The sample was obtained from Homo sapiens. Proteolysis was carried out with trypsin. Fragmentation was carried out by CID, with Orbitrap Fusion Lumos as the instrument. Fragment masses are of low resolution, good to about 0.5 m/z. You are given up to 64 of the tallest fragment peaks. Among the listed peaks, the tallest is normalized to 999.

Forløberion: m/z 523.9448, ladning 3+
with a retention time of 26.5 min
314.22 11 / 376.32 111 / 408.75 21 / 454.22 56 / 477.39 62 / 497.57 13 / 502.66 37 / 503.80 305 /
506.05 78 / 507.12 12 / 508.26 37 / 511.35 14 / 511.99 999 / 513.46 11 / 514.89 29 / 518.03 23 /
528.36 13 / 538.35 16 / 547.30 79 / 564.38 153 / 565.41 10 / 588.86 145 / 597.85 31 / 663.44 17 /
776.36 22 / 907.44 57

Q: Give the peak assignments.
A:
- 376.32: y1
- 477.39: y2
- 564.38: y3
- 663.44: y4
- 776.36: b5
- 907.44: b6
- 454.22: b6(2+)
- 503.80: b7(2+)
- 597.85: b9(2+)
- 588.86: b9-H2O(2+)
- 518.03: prec-H2O(3+)
- 565.41: y3 isotope

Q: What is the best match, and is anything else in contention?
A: (+229.16)-SSQDEMVSTK(+229.16), almost certain

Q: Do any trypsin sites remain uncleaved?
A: Zero.

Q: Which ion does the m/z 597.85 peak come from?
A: That peak, m/z 597.85, is b9(2+): the first 9 residues (SSQDEMVST), charge 2+.

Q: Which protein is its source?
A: E3 ubiquitin-protein ligase Praja-2 (PJA2, O43164), residues 259 to 268.